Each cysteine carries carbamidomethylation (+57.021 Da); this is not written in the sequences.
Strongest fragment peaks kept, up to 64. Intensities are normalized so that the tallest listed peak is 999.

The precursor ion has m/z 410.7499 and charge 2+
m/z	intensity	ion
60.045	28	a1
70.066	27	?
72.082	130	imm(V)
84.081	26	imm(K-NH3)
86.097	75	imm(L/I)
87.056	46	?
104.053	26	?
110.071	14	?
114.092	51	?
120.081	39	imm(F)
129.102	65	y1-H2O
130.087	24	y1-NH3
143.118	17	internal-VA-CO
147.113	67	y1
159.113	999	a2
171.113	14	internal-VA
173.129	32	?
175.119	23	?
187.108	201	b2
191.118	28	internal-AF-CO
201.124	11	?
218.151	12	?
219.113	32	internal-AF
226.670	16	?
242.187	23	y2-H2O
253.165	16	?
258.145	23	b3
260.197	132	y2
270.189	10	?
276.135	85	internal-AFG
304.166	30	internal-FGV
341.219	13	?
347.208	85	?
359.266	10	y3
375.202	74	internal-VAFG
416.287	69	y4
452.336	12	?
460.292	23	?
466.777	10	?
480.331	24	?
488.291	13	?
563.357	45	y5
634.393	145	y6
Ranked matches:
1. SVAFGVLK (0.99)
Chemical formula: C39H65N9O10; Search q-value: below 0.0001; Organism: Frankia alni

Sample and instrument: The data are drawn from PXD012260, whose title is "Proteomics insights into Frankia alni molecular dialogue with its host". The specimen is from Frankia alni ACN14a. Experimental condition: strain: ACN14a. Proteins were proteolysed with trypsin. Data acquired on Q Exactive.